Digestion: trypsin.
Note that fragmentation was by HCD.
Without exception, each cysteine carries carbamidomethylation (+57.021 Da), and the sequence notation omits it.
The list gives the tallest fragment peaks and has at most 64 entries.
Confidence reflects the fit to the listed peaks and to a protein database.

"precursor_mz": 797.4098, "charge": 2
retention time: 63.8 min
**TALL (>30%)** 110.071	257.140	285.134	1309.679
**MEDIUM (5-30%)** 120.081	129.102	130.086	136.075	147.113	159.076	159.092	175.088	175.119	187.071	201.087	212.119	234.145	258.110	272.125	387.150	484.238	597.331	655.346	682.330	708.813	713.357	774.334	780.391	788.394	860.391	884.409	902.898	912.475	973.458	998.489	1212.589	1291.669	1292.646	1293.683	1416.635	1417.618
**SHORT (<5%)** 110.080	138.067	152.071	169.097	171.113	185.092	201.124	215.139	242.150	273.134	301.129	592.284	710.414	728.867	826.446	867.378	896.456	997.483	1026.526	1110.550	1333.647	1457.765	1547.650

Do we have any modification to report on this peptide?
Yes, namely oxidation on W7.

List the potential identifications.
HFPSVNW(ox)LISYSK [0.90]

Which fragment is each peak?
mz,ion
110.071,Imm-H
120.081,Imm-F
129.102,y1-H2O
130.086,y1-NH3
136.075,Imm-Y
147.113,y1
159.092,Imm-W
185.092,int PS
201.124,int IS
234.145,y2
257.140,a2
285.134,b2
484.238,y4
597.331,y5
655.346,y11^2
682.330,b6
710.414,y6
713.357,int PSVNW(ox)L
728.867,y12^2
788.394,p-H2O^2
867.378,b7-NH3
884.409,b7
912.475,y7
997.483,b8
998.489,b8 iso1
1026.526,y8
1291.669,y11-H2O
1292.646,y11-NH3
1309.679,y11

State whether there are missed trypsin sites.
There are none.

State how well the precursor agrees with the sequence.
Compared with the calculated m/z (797.4066), the error amounts to +4.0 ppm.

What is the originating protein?
V-type proton ATPase catalytic subunit A (ATP6V1A, P38606, Homo sapiens), residues 444 to 456; number of other genes with the same peptide: 1.

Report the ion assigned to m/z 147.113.
Peak m/z 147.113 -> y1: the last residue (K), charge 1+.